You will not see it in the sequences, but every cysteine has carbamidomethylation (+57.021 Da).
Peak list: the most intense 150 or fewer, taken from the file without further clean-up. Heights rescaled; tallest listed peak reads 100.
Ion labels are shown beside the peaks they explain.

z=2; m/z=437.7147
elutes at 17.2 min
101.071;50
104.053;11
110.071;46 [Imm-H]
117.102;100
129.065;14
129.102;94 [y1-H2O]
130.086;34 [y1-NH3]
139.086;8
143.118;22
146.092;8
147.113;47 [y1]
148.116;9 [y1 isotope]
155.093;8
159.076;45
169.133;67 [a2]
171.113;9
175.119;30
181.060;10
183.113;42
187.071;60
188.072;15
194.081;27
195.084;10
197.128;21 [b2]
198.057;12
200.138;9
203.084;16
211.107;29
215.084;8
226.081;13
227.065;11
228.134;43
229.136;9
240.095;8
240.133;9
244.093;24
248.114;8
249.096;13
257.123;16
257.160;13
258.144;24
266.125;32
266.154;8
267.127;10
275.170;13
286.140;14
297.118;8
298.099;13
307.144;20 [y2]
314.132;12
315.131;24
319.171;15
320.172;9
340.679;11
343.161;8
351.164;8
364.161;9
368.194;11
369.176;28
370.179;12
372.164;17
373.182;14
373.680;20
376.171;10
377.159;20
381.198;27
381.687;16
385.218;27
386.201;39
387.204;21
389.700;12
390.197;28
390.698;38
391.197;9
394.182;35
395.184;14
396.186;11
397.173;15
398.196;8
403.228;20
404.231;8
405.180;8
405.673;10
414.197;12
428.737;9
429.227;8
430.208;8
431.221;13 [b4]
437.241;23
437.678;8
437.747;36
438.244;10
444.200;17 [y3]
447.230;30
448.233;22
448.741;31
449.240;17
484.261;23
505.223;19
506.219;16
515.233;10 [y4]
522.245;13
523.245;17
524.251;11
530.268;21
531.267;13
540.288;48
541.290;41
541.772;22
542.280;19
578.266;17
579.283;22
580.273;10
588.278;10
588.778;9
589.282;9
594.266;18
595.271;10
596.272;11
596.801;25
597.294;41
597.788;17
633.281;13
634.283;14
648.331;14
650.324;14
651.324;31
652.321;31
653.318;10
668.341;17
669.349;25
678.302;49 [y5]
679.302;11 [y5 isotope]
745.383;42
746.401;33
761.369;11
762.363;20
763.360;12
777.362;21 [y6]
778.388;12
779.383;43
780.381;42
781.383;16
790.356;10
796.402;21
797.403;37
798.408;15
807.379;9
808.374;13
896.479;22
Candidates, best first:
#1 PVYAHCK (90%)
Chemical formula: C39H59N11O10S | Calculated mass: 873.4167 Da | Matched intensity: 15% | Backbone bonds with an ion: 6 of 6 | Source protein: Electrogenic aspartate/glutamate antiporter SLC25A12, mitochondrial (Slc25a12, Q8BH59) | Position in protein: 500-506 | Protein's organism: Mus musculus

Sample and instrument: Species: Mus musculus. Experimental condition: genotype: wild type; material: heart; extract: integral membrane fraction (carbonate-extracted); time: adult. Cleavage enzyme: trypsin.